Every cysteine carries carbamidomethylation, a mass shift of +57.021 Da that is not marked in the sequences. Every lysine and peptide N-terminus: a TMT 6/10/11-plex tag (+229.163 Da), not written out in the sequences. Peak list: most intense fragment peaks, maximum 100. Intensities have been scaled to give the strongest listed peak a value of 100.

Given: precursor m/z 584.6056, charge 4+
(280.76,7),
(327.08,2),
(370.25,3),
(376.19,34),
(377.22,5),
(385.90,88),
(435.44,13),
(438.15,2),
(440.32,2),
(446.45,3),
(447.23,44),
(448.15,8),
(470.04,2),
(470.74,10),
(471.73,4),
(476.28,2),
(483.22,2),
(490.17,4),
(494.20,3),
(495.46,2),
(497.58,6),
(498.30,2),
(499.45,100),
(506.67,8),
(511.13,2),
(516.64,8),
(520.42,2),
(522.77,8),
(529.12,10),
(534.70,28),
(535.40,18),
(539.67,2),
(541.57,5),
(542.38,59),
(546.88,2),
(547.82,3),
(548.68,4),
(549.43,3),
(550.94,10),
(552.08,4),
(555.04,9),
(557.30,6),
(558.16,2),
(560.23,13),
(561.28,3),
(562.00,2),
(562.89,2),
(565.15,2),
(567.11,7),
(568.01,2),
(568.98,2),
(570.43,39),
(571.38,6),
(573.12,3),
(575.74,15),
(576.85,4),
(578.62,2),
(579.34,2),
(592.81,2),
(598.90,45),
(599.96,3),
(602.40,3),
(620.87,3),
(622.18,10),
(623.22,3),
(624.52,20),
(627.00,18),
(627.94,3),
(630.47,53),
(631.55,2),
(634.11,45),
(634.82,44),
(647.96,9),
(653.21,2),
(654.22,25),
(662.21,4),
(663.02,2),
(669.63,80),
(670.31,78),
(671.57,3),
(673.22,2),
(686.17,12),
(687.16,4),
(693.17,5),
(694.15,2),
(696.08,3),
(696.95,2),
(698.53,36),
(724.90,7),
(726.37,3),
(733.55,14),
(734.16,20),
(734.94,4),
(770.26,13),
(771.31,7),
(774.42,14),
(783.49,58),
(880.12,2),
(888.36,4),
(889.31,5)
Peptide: DVLEPTQALAAGAVPILAK
Match probability: 99%
Modifications: only the fixed ones
Monoisotopic mass: 2334.3928 Da
Mass error: +0.2 ppm
Intensity explained: 61%
Peak labels: 376.19 y1 | 377.22 y1+i | 385.90 y5^2 | 435.44 y6^2 | 447.23 y2 | 448.15 y2+i | 470.74 y7^2 | 499.45 y8^2 | 534.70 y9^2 | 542.38 y3-H2O or b8^2 | 557.30 b3 | 558.16 b3+i | 560.23 y3 | 561.28 y3+i | 570.43 y10^2 | 598.90 b9^2 | 627.00 y11^2 | 634.11 b10^2 | 669.63 b11^2 | 686.17 b4 | 687.16 b4+i | 698.53 b12^2 | 734.16 b13^2 | 770.26 y5 | 771.31 y5+i | 774.42 b14-H2O^2 | 783.49 b14^2 or b5

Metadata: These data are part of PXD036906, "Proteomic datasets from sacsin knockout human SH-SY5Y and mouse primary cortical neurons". The sample is from Mus musculus. Peptides were produced with trypsin as the protease. Frag. method: CID. Fragment masses are of low resolution, good to about 0.5 m/z.